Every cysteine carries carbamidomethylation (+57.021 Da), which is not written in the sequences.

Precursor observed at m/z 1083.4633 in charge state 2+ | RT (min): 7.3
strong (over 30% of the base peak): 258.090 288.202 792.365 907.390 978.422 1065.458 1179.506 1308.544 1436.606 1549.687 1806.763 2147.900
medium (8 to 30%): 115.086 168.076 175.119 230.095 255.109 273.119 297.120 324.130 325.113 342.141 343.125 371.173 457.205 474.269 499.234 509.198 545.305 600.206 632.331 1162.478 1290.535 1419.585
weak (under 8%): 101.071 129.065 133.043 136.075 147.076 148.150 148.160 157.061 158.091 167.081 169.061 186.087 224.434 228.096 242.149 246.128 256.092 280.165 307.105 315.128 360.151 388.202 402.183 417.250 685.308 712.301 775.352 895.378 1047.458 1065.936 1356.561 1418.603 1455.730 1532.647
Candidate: QGSSPCLQENSADCSAGELR, high
Mods: only the fixed ones
Molecular formula: C83H136N28O36S2
Mass error: +0.3 ppm
Intensity explained: 83%
Peak labels:
y1 175.119
y2 288.202
y3 417.250
y4 474.269
y5 545.305
y6 632.331
y7 792.365
y8 907.390
y9 978.422
y10 1065.458
y11 1179.506
y12 1308.544
y13 1436.606
y14 1549.687
y14 2+ 775.352
y16 1806.763
b2 186.087
b3 273.119
b4 360.151
b5 457.205
y10-H2O 1047.458
y11-NH3 1162.478
y12-H2O 1290.535
y13-H2O 1418.603
y13-NH3 1419.585
y14-NH3 1532.647
y16-NH3 2+ 895.378
b2-H2O 168.076
b2-NH3 169.061
b3-H2O 255.109
b3-NH3 256.092
b4-H2O 342.141
b4-NH3 343.125
b6-NH3 600.206
b7-H2O 712.301
b13-H2O 1356.561
a1 101.071
a2 158.091
internal-AG 129.065
internal-PC-CO 230.095
internal-LQ 242.149
internal-PC 258.090
internal-PCL 371.173
internal-CLQ 402.183
internal-PCLQ 499.234
immonium C(cam) 133.043

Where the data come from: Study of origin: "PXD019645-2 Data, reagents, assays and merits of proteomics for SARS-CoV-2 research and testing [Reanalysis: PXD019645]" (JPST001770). The protein sample was treated with trypsin for digestion. Acquisition instrument: Orbitrap Fusion Lumos.